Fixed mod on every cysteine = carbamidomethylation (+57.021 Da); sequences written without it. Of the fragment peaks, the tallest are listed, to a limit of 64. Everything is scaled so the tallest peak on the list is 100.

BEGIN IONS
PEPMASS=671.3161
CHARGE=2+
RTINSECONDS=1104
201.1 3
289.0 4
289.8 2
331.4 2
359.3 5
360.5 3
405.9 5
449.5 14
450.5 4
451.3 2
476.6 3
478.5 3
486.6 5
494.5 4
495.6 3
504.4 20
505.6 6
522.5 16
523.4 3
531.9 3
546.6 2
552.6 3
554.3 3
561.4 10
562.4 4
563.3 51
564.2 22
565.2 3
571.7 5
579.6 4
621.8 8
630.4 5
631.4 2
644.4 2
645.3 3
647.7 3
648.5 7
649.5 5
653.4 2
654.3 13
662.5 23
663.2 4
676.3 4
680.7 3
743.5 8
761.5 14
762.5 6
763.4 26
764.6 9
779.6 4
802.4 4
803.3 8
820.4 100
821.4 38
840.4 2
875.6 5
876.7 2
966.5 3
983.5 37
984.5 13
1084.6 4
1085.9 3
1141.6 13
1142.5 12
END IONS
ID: VTGTYGSLNCNR [0.99]
Mods: only the fixed ones; Monoisotopic mass: 1340.6143 Da; Mass error: +2.5 ppm; Matched intensity: 75%; Cleavages seen: 8 of 11; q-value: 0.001; Source protein: Secreted protein (SLIV_36430, A0ABN4ELR6)
Marked peaks: y4 at 563.3; y5 at 676.3; y6 at 763.4; y7 at 820.4; y8 at 983.5; y9 at 1084.6; y10 at 1141.6; y11 2+ at 621.8; b2 at 201.1; b4 at 359.3; b5 at 522.5; b8 at 779.6; y7-H2O at 802.4; y7-NH3 at 803.3; y8-NH3 at 966.5; b5-H2O at 504.4; b6-H2O at 561.4; b8-H2O at 761.5; prec-H2O 2+ at 662.5; b5 iso1 at 523.4; b6-H2O iso1 at 562.4; y4 iso1 at 564.2; b8-H2O iso1 at 762.5; y6 iso1 at 764.6; y7 iso1 at 821.4; y8 iso1 at 984.5; y10 iso1 at 1142.5

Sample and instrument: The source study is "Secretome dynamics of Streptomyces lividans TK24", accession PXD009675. The sample is from Streptomyces lividans TK24. The study follows how the secreted proteome of Streptomyces lividans TK24 changes with growth medium and growth phase. Cultures were grown in minimal medium, minimal medium with casamino acids, nutrient broth or phage medium. Culture supernatants were sampled in mid-log, late-log and stationary phase, with biological replicates. Recorded for this sample: strain: TK24; material: culture supernatant (secretome); medium: minimal medium; time: late-log exponential phase; method: in-solution digestion. The peptides result from digestion with trypsin. Ions fragmented via CID. Expect fragment mass errors of up to 0.5 m/z.